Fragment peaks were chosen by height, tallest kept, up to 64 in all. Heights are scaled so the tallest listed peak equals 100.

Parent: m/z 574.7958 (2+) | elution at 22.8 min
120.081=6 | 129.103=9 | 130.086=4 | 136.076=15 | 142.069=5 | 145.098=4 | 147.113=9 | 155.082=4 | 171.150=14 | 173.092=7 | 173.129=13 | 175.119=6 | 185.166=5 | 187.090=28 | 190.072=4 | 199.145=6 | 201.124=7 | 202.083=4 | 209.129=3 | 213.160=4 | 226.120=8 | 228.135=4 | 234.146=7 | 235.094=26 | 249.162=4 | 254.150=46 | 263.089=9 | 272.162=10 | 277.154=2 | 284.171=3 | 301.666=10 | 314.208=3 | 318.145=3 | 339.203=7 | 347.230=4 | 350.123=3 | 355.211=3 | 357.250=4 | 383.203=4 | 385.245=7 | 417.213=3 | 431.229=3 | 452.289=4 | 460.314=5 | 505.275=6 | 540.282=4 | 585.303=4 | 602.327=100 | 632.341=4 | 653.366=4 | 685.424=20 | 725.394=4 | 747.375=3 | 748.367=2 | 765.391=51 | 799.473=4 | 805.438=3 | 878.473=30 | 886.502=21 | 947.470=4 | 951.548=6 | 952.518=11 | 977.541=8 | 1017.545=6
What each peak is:
* 147.11 = y1
* 234.15 = y2
* 347.23 = y3
* 460.31 = y4
* 685.42 = y6
* 799.47 = y7
* 886.50 = y8
* 1017.55 = y9
* 263.09 = b2
* 350.12 = b3
* 129.10 = y1-H2O
* 130.09 = y1-NH3
* 235.09 = a2
Putative peptide: MMSNPQLISK [0.99]
Modifications: none; Chemical formula: C48H85N13O15S2; Monoisotopic mass: 1147.5730 Da; Cleavages seen: 8 of 9; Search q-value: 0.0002; Neutral mass: 1147.577 Da; Peptide ends: one end was not made by the enzyme; Stretches of unproven order: P5-Q6

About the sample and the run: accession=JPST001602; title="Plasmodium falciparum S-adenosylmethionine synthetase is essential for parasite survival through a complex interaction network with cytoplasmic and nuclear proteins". Sample conditions: organism: Plasmodium falciparum; strain: NF54; extract: streptavidin pull-down of biotinylated proteins; method: nanoLC-MS/MS Orbitrap Exploris 480 DDA positive mode. The proteins were cleaved with trypsin. Fragmented by HCD.